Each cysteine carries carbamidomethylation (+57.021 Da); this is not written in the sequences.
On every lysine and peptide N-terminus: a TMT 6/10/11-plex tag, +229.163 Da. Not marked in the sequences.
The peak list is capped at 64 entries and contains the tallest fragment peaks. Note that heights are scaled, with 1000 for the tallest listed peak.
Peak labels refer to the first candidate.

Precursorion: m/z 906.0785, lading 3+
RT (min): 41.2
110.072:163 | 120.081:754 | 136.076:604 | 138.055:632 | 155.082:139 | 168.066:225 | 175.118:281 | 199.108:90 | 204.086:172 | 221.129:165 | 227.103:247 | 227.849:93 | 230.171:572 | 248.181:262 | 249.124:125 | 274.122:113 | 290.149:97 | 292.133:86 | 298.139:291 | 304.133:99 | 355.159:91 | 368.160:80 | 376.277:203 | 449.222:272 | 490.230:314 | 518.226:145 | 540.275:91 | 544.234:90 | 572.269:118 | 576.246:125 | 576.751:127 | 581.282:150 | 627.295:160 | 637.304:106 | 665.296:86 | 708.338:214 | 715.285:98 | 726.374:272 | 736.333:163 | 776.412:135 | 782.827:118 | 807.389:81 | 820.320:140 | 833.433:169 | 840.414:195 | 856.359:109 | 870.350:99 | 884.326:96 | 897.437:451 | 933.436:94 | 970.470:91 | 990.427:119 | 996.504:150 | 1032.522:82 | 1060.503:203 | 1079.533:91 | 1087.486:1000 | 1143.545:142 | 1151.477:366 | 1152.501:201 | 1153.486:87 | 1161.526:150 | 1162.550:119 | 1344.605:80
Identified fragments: y(1) (175.118); y(2) (290.149); y(4) (490.230); y(7) (884.326); y(10) (1151.477); y(10)(2+) (576.246); b(2) (540.275); b(3) (627.295); b(4) (726.374); b(5) (840.414); b(6) (897.437); b(7) (1060.503); b(8) (1161.526); y(10)-CH4SO (1087.486); b(5)-CH4SO (776.412); b(6)-CH4SO (833.433); b(7)-CH4SO (996.504); b(8)-H2O (1143.545); imm(F) (120.081); imm(Y) (136.076); cleaved tag (230.171); y(10)(2+) isotope (576.751)
Match: M[+15.9949]YSVNGYTFGSLPGLSM[+15.9949]CAEDR
Estimated confidence: 99%
Modifications: oxidation on M1 and oxidation on M17
Chemical formula: C113[13C]4H179N28[15N]O39S3
Monoisotopic mass: 2715.2182 Da
Bond coverage: 12 of 21
Order not fixed by the main ion series: M1-Y2, F9-L12, P13-L15, S16-C18, A19-E20

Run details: The sample material stems from Homo sapiens. Conditions of this sample: material: vitreous humor. Proteins were subjected to digestion with trypsin. Recorded with HCD fragmentation (instrument: Orbitrap Exploris 480).